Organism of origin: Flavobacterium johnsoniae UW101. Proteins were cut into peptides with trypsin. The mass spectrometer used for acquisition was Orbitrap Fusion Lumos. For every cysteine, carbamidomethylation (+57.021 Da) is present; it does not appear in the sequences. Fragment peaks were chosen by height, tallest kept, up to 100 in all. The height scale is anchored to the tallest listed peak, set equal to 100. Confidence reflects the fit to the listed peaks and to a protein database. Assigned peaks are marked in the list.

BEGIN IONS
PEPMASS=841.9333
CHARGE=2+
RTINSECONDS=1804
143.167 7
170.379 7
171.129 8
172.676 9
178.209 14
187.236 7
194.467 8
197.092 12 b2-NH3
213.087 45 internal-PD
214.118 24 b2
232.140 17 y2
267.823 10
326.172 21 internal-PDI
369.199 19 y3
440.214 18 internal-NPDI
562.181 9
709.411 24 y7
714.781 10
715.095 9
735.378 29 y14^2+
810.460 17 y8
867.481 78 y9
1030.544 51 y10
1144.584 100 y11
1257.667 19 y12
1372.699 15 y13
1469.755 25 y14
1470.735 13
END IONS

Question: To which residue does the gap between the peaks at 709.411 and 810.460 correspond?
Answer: The gap comes to 101.049. The residue that fits is threonine (T), residue mass 101.048.

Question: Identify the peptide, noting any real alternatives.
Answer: VNPDINYGTGGLLHGR
Conf.: 99%

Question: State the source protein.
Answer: NAD(P)H dehydrogenase (Quinone) (Fjoh_4617, A5FB00), residues 104 to 119.

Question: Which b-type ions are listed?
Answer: b2.

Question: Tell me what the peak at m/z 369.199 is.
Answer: It is y3 at m/z 369.199: the last 3 residues (HGR), charge 1+.